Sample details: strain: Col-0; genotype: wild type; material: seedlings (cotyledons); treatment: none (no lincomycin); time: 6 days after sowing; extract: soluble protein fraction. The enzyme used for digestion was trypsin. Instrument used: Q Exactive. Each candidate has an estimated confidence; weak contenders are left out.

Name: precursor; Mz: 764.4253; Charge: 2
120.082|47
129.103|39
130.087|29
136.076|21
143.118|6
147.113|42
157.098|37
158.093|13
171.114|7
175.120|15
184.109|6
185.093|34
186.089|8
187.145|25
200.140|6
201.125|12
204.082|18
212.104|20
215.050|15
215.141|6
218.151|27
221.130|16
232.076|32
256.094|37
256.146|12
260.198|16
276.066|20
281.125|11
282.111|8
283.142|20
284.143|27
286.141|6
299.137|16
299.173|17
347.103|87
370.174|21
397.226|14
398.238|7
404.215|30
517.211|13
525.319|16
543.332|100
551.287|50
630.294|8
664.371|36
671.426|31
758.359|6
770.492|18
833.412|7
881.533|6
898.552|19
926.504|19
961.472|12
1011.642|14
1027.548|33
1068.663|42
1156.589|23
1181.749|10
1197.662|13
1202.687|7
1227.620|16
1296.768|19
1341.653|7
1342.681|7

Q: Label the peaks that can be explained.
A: 543.332 (y4+); 347.103 (b3+); 147.113 (y1+); 1068.663 (y9+); 129.103 (y1-H2O+); 232.076 (b2+); 671.426 (y5+); 130.087 (y1-NH3+); 1296.768 (y11+); 898.552 (y7+); 770.492 (y6+); 204.082 (a2+); 299.173 (internal GLQ); 525.319 (y4-H2O+); 260.198 (y2+); 397.226 (internal PWI); 1011.642 (y8+); 517.211 (b5+); 1181.749 (y10+); 630.294 (b6+); 286.141 (internal DLG); 758.359 (b7+); 881.533 (y7-NH3+)

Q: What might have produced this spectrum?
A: AC(+57.02)DLGLQVKPWIK (99%)

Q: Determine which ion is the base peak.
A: For m/z 543.332, the assignment is y4+: the last 4 residues (PWIK), charge 1+.

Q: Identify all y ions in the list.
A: y1, y2, y4, y5, y6, y7, y8, y9, y10 and y11.

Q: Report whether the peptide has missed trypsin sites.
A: No, none.